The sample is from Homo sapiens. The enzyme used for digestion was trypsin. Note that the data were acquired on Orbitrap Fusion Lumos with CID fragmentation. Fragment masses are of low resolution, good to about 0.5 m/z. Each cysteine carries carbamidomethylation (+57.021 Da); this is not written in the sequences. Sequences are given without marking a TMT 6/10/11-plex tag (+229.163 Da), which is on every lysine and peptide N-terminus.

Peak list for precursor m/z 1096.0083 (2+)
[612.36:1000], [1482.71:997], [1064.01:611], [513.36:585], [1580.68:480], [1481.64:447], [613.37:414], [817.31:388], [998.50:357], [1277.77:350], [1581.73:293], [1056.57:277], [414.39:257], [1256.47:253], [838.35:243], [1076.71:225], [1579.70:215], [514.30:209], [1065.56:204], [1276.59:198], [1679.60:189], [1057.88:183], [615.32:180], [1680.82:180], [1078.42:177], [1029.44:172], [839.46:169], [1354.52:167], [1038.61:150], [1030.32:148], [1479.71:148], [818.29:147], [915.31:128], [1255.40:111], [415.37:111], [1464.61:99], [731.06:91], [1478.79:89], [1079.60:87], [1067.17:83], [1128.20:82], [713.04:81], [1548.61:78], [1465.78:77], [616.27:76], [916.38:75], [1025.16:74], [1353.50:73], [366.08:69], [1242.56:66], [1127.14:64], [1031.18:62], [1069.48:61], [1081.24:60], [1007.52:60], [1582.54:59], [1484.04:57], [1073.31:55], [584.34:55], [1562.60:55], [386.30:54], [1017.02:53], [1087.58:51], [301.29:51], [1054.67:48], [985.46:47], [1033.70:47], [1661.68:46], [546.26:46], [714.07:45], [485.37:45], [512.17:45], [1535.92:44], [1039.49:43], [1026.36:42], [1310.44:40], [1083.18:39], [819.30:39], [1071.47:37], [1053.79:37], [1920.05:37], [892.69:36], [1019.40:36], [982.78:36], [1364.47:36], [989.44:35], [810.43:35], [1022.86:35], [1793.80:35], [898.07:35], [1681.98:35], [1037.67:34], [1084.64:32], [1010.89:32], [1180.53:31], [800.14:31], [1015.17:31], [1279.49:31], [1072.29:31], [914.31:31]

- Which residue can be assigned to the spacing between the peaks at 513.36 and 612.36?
  They sit 99.00 apart, and that matches valine (V) (residue mass 99.07).

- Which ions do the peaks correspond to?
  546.26 y4 | 713.04 y5 | 915.31 y7 | 1256.47 y10 | 1353.50 y11 | 1482.71 y12 | 1579.70 y13 | 301.29 b1 | 414.39 b2 | 513.36 b3 | 612.36 b4 | 838.35 b6 | 1276.59 b10 | 1478.79 b12 | 615.32 y5-H3PO4 | 817.31 y7-H3PO4 | 1029.44 y9-H3PO4 | 1255.40 y11-H3PO4 | 1464.61 y12-H2O | 1481.64 y13-H3PO4 | 1562.60 y13-NH3 | 1580.68 y14-H3PO4 | 1679.60 y15-H3PO4 | 386.30 a2 | 485.37 a3 | 584.34 a4 | 514.30 b3 isotope | 613.37 b4 isotope | 616.27 y5-H3PO4 isotope | 714.07 y5 isotope | 818.29 y7-H3PO4 isotope | 839.46 b6 isotope | 916.38 y7 isotope | 1465.78 y12-H2O isotope | 1581.73 y14-H3PO4 isotope

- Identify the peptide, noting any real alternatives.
  ALVVPEPEPDSDS[Phospho]NQER, 98%

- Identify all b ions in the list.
  b1, b2, b3, b4, b6, b10 and b12.

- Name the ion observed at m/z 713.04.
  Peak at m/z 713.04, assigned y5: the last 5 residues (SNQER), charge 1+.

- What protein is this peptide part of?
  E3 ubiquitin-protein ligase BRE1A (RNF20, Q5VTR2), residues 126 to 142.